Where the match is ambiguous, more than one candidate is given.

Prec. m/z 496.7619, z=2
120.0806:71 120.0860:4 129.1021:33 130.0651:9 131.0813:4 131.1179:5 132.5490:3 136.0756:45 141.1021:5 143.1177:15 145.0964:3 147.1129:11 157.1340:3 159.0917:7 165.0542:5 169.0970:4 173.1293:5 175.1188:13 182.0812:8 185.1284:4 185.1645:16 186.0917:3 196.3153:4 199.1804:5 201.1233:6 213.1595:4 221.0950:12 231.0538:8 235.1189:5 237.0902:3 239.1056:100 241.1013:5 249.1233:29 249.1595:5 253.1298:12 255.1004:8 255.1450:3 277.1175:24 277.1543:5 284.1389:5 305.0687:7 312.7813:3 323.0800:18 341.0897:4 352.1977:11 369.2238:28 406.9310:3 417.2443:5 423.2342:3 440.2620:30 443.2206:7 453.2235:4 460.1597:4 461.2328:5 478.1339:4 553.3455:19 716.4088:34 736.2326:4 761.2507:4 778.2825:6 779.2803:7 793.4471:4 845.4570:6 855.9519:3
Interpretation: FEYLAPPR
P(correct): 99%
Molecular formula: C48H69N11O12
Theoretical neutral mass: 991.5127 Da
Mass error: -3.5 ppm
Intensity explained: 46%
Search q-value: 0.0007
Species: Homo sapiens
Specificity: one end was not made by the enzyme
Stretches of unproven order: none
Peak annotations: imm F at 120.08; imm Y at 136.08; int AP-CO at 141.10; int LA-CO at 157.13; int AP at 169.10; y1 at 175.12; int LA at 185.13; a2 at 249.12; int YL-CO at 249.16; y2-NH3 at 255.15; b2 at 277.12; int YL at 277.15; y3-NH3 at 352.20; y3 at 369.22; y7++ at 423.23; y4 at 440.26; y5 at 553.35; y6 at 716.41; y7 at 845.46

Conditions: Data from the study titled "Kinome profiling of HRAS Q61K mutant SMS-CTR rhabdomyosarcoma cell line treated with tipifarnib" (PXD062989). The sample analysed here came from Homo sapiens. Sample conditions: strain: SMS-CTR; material: rhabdomyosarcoma cell line; genotype: HRAS Q61K mutant; extract: multiplexed kinase inhibitor bead enrichment. The peptides come from proteins digested with trypsin. MS instrument: Q Exactive HF | fragmentation: HCD.